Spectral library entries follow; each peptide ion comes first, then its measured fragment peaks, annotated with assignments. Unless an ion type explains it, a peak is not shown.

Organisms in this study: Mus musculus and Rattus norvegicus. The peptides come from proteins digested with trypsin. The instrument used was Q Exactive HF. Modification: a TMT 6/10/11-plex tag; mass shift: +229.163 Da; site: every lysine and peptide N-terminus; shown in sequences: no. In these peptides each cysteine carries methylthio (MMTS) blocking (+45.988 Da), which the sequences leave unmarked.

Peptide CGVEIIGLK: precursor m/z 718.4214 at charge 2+
230.169:100 <cleaved tag>
351.169:7 <a1>
376.273:63 <y1>
379.165:16 <b1>
408.191:4 <a2>
436.186:22 <b2>
489.357:5 <y2>
507.260:26 <a3>
535.253:34 <b3>
546.377:25 <y3>
636.299:5 <a4>
659.460:22 <y4>
664.295:56 <b4>
772.545:7 <y5>
777.380:28 <b5>
862.472:4 <a6>
890.465:20 <b6>
901.588:7 <y6>
947.488:5 <b7>
1060.569:7 <b8>
ID confidence: confident, 99%